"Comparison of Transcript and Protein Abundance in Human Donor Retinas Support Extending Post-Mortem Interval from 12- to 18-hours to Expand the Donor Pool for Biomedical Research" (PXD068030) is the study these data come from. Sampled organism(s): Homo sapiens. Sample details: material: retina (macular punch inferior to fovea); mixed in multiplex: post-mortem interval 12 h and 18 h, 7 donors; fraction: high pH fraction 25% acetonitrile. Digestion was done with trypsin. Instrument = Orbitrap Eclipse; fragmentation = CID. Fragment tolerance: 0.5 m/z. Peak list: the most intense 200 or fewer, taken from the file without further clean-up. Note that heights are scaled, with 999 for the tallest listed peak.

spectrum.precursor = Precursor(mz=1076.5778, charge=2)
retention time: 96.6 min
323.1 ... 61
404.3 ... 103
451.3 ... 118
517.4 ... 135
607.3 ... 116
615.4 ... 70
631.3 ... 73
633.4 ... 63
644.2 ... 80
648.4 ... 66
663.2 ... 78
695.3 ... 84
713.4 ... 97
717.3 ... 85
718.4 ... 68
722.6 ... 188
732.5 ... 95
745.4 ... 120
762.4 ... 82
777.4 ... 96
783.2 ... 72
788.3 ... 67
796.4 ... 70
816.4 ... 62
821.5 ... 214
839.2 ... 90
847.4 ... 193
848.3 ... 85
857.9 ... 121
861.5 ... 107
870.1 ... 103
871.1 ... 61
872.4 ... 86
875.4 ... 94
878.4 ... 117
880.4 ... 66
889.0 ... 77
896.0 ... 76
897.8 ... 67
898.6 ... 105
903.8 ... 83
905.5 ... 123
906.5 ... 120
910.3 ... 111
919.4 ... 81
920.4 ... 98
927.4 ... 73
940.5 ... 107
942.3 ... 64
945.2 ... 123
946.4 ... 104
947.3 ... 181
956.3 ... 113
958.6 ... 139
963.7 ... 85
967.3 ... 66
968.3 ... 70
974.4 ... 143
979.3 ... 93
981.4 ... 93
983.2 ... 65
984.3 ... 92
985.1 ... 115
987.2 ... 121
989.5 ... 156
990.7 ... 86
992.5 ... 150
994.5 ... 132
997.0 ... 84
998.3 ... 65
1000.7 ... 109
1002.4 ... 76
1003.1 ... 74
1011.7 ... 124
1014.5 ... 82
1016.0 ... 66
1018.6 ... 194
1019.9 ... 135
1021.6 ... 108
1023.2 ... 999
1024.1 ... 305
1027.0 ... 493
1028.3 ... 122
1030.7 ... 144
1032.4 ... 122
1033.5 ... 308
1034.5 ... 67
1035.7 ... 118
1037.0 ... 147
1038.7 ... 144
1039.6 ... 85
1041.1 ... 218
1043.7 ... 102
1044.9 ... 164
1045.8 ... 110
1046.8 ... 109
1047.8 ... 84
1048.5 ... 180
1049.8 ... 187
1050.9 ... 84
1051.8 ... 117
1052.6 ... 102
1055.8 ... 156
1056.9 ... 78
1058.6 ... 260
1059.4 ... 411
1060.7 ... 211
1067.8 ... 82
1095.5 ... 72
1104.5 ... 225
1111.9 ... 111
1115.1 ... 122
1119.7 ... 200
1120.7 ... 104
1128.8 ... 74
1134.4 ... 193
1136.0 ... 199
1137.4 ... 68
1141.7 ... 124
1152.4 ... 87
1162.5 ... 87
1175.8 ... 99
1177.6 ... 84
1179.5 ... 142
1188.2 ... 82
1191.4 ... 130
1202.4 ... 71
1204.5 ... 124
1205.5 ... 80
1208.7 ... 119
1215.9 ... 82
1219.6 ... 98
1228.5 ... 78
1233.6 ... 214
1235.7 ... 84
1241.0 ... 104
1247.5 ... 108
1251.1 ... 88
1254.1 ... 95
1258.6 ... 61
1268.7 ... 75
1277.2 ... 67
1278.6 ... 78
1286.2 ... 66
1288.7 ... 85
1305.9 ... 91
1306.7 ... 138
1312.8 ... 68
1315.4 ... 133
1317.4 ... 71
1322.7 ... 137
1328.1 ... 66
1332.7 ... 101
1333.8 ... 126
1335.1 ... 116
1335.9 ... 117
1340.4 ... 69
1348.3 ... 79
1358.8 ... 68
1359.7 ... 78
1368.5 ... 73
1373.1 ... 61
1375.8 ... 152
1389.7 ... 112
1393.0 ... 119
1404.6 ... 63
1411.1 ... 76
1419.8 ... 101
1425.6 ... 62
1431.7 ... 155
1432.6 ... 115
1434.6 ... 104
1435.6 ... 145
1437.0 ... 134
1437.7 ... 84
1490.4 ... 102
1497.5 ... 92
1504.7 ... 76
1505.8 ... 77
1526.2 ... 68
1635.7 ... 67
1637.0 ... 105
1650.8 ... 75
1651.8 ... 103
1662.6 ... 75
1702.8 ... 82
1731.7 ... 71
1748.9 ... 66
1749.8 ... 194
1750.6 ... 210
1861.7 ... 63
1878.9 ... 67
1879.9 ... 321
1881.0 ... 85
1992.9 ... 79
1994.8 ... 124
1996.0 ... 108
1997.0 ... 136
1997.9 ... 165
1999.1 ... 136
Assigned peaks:
404.3,b1
517.4,b2 or y9(2+)
631.3,y5
648.4,b3
777.4,b4
847.4,y7
848.3,y7 iso1
905.5,b5
1018.6,b6
1033.5,y9
1034.5,y9 iso1
1067.8,precursor-H2O(2+)
1119.7,b7
1120.7,b7 iso1
1134.4,y10
1288.7,b9-NH3
1358.8,y12-NH3
1375.8,y12 or b10-NH3
1635.7,y14
1650.8,b12
1748.9,y15
1878.9,b14
Assignment: (+304.21)-VLMEQLTSVSEELDVR
Confidence: highly likely
Theoretical neutral mass: 2151.1418 Da
Mass error: -0.3 ppm
Intensity explained: 11%
From protein: Unconventional myosin-Va (MYO5A, Q9Y4I1)
Taxon: Homo sapiens
Precursor neutral mass: 2151.141 Da